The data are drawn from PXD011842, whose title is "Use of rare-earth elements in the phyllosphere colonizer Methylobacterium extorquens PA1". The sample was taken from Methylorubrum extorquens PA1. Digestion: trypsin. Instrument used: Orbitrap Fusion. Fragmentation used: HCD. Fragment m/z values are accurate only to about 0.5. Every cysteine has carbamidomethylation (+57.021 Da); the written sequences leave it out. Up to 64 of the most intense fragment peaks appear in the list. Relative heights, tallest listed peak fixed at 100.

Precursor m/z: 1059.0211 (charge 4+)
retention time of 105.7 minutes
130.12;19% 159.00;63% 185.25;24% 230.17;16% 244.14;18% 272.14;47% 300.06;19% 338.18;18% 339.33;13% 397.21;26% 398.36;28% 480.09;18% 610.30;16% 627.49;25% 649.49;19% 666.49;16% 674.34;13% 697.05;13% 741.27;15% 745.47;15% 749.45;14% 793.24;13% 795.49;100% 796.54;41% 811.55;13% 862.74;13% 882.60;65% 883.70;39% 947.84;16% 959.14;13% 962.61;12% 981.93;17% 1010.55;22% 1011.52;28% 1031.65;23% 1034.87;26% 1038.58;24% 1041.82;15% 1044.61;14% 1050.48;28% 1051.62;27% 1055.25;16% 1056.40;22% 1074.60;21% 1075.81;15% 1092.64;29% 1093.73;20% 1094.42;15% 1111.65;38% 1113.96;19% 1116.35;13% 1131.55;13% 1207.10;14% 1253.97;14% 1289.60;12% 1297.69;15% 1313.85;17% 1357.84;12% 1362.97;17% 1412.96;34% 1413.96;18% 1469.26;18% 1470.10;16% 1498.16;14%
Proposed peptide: VLPCHAAETIPGLEFWYVTDHSLGEIWTQSPAFAAYR
Estimated probability: 90%
Molecular formula: C197H282N48O55S
Error: +2.1 ppm
Intensity explained: 41%
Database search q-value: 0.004
Organism: Methylorubrum extorquens
Neutral mass: 4232.055 Da
Order not shown by the fragments: V1-A7, E8-I10, P11-I26, P31-A32, F33-A35, Y36-R37
Fragment annotation:
mz,ion
159.00,immonium W
185.25,a(2)+
338.18,y(2)+
398.36,y(7)++
627.49,y(5)+
649.49,y(11)++
749.45,b(7)+
795.49,y(7)+
796.54,y(7)+ 13C
882.60,y(8)+
883.70,y(8)+ 13C
1010.55,y(9)+
1074.60,b(10)-H2O+
1092.64,b(10)+
1093.73,b(10)+ 13C
1111.65,y(10)+
1297.69,y(11)+